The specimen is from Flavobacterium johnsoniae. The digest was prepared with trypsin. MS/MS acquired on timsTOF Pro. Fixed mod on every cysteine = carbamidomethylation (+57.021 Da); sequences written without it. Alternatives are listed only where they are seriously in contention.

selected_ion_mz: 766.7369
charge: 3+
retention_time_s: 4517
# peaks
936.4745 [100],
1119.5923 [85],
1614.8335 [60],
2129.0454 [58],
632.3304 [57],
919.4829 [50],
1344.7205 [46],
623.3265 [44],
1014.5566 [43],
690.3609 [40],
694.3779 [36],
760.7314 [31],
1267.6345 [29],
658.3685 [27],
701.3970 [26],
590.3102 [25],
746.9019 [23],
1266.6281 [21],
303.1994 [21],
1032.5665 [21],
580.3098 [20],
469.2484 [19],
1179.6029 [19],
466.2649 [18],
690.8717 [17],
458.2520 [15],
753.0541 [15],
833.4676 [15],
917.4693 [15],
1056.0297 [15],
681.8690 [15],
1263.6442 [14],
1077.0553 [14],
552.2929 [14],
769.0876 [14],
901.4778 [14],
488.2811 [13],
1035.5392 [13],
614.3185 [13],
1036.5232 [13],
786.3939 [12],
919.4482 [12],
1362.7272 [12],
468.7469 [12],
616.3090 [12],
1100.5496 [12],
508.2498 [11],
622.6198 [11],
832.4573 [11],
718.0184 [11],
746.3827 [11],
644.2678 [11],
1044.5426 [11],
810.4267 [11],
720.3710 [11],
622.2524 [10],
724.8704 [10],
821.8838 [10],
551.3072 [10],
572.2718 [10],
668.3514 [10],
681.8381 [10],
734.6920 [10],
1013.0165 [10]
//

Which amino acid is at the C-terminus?
That is lysine (K).

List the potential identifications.
KTDINLFSISGSVQNDLYGVK (very high)

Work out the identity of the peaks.
  303.1994 y3
  458.2520 b4
  466.2649 y4
  468.7469 y8^2
  488.2811 int(INLF)
  551.3072 b10-H2O^2
  580.3098 b11-NH3^2
  590.3102 y11^2
  623.3265 b12-H2O^2
  632.3304 b12^2
  668.3514 b6-NH3
  681.8381 y13-NH3^2
  681.8690 b13^2
  690.3609 y13^2
  694.3779 y6
  724.8704 y14-H2O^2
  760.7314 precursor-H2O^3
  832.4573 b7
  901.4778 b8-H2O
  919.4482 y8-NH3
  919.4829 b8
  936.4745 y8
  1014.5566 b9-H2O
  1032.5665 b9
  1035.5392 y9
  1077.0553 y20-NH3^2
  1119.5923 b10
  1179.6029 y11
  1263.6442 b12
  1266.6281 y12
  1267.6345 y12 13C
  1344.7205 b13-H2O
  1362.7272 b13